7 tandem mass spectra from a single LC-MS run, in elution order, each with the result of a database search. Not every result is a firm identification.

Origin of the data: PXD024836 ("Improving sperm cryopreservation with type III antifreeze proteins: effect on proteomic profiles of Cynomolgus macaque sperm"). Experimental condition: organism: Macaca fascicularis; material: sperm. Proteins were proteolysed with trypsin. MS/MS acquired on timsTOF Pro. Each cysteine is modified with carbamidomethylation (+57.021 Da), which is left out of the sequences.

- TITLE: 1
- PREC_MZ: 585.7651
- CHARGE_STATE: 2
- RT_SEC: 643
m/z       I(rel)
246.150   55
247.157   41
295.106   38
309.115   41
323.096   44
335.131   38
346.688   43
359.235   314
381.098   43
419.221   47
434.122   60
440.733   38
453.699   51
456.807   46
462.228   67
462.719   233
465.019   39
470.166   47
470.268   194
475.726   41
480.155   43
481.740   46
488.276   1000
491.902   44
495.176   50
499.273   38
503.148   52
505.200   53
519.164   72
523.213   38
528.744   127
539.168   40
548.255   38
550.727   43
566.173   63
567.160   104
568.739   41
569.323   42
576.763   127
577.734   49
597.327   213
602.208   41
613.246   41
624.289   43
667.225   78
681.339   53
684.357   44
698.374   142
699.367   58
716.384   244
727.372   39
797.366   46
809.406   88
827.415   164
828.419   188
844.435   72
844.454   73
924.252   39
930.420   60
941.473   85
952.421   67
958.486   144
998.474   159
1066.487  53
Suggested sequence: DGGN[Ammonia-loss]QEVEIAR
Assignment confidence: tentative
Lower-ranked matches: DGGNQ[Ammonia-loss]EVEIAR - speculative
Peak labels (top candidate):
y2 246.15
y3 359.24
y8-H2O^2 462.23
y8-NH3^2 462.72
y4-H2O 470.27
y4 488.28
b6-H2O 566.17
b6-NH3 567.16
prec-H2O^2 576.76
y6-H2O 698.37
y6 716.38
y7-NH3 827.42
y7 844.44
y9 998.47

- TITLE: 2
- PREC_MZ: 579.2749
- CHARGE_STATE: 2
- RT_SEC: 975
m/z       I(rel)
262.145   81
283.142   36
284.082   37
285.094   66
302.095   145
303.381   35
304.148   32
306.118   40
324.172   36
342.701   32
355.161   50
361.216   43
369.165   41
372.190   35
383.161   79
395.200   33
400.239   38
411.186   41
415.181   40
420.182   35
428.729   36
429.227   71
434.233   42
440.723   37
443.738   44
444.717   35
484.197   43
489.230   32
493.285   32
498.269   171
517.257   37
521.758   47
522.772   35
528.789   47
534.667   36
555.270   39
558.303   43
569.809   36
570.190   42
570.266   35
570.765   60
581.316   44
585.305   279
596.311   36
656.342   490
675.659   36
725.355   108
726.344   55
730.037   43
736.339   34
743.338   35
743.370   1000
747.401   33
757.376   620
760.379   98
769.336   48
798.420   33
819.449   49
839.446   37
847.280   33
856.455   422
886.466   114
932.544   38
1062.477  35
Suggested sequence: DGEISASHVSR
Assignment confidence: firm
Lower-ranked matches: n/a
Modified residues: none
Chemical formula: C46H76N16O19
Bond coverage: 8 of 10
Order not shown by the fragments: G2-E3, S10-R11
Peak labels:
y2 262.15
b3-H2O 284.08
b3 302.10
y3 361.22
y7^2 372.19
internal SASH 383.16
internal ASHV 395.20
b4 415.18
y8^2 428.73
b5-H2O 484.20
y4 498.27
y10^2 521.76
prec-H2O^2 570.27
prec-NH3^2 570.77
y5 585.31
y6 656.34
y7-H2O 725.36
y7-NH3 726.34
y7 743.37
y8 856.46

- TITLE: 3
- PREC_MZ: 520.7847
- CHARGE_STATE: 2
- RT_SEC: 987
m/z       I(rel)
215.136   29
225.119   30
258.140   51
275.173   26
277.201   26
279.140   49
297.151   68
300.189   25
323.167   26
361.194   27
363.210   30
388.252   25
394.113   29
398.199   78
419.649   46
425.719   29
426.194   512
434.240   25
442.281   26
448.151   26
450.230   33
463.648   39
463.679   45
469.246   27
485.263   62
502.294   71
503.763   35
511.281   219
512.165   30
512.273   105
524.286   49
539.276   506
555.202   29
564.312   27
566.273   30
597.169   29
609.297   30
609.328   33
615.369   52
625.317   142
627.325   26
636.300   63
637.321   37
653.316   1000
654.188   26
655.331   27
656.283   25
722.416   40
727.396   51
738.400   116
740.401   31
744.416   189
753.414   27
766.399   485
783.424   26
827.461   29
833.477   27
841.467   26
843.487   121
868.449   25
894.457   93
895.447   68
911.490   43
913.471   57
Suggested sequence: QS[Dehydrated]VEINLQK
Assignment confidence: good
Lower-ranked matches: n/a
Modified residues: dehydration on S2
Chemical formula: C45H77N13O15
Bond coverage: 7 of 8
Order not shown by the fragments: Q1-S2
Peak labels:
y2-NH3 258.14
b3-H2O 279.14
b3 297.15
y3 388.25
a4 398.20
b4 426.19
y4-NH3 485.26
y4 502.29
a5 511.28
prec-NH3^2 512.27
b5 539.28
y5 615.37
b6 653.32
y6-NH3 727.40
y6 744.42
b7 766.40
y7 843.49
b8 894.46

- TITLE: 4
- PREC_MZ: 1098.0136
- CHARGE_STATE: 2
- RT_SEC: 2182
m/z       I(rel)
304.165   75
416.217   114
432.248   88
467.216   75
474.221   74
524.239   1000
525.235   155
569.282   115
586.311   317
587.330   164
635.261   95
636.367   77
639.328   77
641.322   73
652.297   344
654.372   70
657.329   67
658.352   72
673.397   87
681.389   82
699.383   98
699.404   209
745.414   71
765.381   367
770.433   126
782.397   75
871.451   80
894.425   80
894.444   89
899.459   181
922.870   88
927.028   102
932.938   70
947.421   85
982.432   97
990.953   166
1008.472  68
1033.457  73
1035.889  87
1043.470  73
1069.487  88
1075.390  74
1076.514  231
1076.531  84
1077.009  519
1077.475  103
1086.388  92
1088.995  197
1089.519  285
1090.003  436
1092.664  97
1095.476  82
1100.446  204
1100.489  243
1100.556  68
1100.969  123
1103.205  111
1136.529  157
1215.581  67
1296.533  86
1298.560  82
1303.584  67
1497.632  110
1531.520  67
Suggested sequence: ITEAK[Carbamyl]LAECQDQLQGYER
Assignment confidence: good
Lower-ranked matches: n/a
Modified residues: carbamylation on K5
Chemical formula: C91H147N27O34S
Bond coverage: 12 of 17
Order not shown by the fragments: I1-T2, E3-K5, D11-Q12, E17-R18
Peak labels:
y2 304.17
y3 467.22
y4 524.24
b5-NH3 569.28
b5 586.31
y5-NH3 635.26
y5 652.30
b6-H2O 681.39
b6 699.40
y6 765.38
b7 770.43
b8 899.46
y16-NH3^2 982.43
y16^2 990.95
y8 1008.47
prec-H2O^2 1089.00
prec-NH3^2 1089.52
y9 1136.53
y10 1296.53

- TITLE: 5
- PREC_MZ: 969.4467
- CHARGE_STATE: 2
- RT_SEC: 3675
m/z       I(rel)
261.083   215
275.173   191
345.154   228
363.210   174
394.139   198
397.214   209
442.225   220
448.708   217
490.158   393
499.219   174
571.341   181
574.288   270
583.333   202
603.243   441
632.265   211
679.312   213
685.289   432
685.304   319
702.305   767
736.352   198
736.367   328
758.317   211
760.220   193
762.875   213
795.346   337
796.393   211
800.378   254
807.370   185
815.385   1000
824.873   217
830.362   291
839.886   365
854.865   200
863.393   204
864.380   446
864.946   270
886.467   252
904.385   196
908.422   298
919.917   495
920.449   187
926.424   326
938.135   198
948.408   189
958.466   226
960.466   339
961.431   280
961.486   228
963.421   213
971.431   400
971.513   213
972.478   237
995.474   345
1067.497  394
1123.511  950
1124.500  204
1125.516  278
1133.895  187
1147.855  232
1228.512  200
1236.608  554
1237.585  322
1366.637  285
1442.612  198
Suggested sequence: VLNN[Deamidated]MEIGASLFDEEGAK
Assignment confidence: tentative
Lower-ranked matches: VLN[Deamidated]NMEIGASLFDEEGAK - tentative
Peak labels (top candidate):
y3 275.17
b4 442.23
internal NN[Deamidated]ME 490.16
b6-NH3 685.29
b6 702.31
y7 795.35
b7 815.39
y16-NH3^2 854.87
y16^2 863.39
y8 908.42
y17^2 919.92
b9-NH3 926.42
prec-H2O^2 960.47
y9 995.47
y11 1123.51
y12 1236.61

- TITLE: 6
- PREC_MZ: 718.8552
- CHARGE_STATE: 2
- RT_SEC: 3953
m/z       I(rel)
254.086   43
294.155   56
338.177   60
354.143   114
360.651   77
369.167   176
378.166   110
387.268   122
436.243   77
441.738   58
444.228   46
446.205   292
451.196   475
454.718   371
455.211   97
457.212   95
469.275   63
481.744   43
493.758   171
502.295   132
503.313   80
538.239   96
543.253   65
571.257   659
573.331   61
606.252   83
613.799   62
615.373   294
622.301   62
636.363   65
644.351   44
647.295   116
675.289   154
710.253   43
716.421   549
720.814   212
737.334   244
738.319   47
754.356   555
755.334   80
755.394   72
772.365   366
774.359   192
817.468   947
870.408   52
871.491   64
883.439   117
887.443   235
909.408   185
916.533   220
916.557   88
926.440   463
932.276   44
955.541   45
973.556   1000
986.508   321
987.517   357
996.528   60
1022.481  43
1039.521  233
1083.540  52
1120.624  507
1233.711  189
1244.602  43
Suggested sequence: DHWVHVLVPMGF
Assignment confidence: fair
Lower-ranked matches: n/a
Peak labels:
y3 354.14
b7^2 444.23
y4 451.20
b8^2 493.76
b4 538.24
a5 647.30
b5 675.29
b6 774.36
b7 887.44
b8 986.51
b8 M+1 987.52

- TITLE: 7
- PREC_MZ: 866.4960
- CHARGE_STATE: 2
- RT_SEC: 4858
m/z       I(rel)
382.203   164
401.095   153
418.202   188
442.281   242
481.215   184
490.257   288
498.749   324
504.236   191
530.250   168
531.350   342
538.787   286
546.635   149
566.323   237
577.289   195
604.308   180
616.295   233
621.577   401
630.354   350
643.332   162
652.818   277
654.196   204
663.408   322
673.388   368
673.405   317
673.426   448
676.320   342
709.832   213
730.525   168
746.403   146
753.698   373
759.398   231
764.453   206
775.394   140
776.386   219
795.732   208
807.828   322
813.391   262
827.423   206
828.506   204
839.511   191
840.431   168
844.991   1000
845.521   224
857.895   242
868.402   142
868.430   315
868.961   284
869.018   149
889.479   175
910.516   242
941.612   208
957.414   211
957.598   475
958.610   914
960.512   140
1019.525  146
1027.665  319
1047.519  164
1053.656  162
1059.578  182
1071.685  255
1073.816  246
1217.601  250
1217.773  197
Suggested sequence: VSVNDFIIK[Carbamyl]AAAVTLK
Assignment confidence: speculative
Lower-ranked matches: n/a
Peak labels:
b4-H2O 382.20
y5 531.35
y7 673.43
y14-H2O^2 764.45
b7 775.39
y9 957.60
y10-NH3 1053.66
b9 1059.58
y11 1217.77